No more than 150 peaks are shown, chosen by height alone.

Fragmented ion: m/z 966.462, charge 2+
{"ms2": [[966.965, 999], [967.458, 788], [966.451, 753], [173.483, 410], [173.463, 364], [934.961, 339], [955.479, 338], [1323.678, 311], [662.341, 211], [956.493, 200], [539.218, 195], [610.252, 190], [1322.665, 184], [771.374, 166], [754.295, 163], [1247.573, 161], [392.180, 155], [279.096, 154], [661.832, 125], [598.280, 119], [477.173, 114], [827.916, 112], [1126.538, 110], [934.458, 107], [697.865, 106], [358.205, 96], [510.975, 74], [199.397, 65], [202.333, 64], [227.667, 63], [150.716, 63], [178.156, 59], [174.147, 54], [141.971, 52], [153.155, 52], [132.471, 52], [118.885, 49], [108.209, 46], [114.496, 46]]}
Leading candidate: DYLM[+15.9949]APVGNPEGADKPNK, highly likely
Modified residues: oxidation on M4 | Formula: C83H130N22O29S | Matched intensity: 33%
What each peak is: 358.205 = y3, 955.479 = y9, 1126.538 = y11, 1322.665 = y13, 661.832 = y13²⁺, 279.096 = b2, 392.180 = b3, 539.218 = b4, 610.252 = b5, 934.458 = precursor-CH4SO²⁺, 966.451 = precursor²⁺, 598.280 = PEGADK internal

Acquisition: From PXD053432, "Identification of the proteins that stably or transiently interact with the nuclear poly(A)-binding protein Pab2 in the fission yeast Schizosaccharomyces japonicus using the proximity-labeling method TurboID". The specimen is from Schizosaccharomyces japonicus. Sample conditions: material: vegetative cells; genotype: parental strain (untagged); treatment: no bait (parental control); extract: streptavidin enrichment of biotinylated proteins. Digest: trypsin. Acquisition details: instrument Orbitrap Fusion, fragmentation HCD.